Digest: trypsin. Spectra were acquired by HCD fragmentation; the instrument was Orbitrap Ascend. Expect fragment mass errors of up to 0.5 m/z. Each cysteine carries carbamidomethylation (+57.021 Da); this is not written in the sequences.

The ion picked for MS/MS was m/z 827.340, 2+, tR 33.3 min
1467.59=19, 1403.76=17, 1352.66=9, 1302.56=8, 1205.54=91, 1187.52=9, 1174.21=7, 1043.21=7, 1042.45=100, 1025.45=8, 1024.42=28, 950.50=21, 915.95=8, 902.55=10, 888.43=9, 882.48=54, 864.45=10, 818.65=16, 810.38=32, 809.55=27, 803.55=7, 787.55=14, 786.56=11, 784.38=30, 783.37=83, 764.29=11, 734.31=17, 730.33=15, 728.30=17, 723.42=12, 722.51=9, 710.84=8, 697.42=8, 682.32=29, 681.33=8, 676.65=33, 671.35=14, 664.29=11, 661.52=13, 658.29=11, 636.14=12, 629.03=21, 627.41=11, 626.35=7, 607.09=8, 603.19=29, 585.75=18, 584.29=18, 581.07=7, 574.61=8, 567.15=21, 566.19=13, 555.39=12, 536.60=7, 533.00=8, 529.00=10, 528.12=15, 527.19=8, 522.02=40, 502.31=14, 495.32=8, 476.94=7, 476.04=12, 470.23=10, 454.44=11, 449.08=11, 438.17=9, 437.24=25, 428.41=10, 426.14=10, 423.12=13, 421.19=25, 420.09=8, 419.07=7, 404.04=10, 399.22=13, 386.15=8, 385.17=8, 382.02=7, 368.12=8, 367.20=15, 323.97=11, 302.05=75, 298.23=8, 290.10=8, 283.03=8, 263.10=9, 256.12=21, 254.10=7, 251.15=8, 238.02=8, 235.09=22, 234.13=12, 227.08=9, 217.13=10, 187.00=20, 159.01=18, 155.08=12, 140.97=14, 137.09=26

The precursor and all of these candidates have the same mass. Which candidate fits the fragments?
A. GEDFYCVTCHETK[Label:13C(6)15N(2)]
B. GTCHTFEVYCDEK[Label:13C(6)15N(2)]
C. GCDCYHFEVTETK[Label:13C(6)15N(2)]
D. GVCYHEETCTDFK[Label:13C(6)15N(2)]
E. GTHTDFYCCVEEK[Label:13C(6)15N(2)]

Candidate A. How many b and y ions does each candidate match? 17 for A, 6 for B, 8 for C, 7 for D and 3 for E.

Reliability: 0.99
Explained peaks: 155.08 is y1 | 256.12 is y2 | 385.17 is y3 | 682.32 is y5 | 783.37 is y6 | 882.48 is y7 | 1042.45 is y8 | 522.02 is y8 2+ | 1205.54 is y9 | 1352.66 is y10 | 676.65 is y10 2+ | 1467.59 is y11 | 734.31 is y11 2+ | 187.00 is b2 | 302.05 is b3 | 449.08 is b4 | 137.09 is y1-H2O | 367.20 is y3-H2O | 664.29 is y5-H2O | 1024.42 is y8-H2O | 1187.52 is y9-H2O | 159.01 is a2 | 421.19 is a4 | 584.29 is a5 | 784.38 is y6 isotope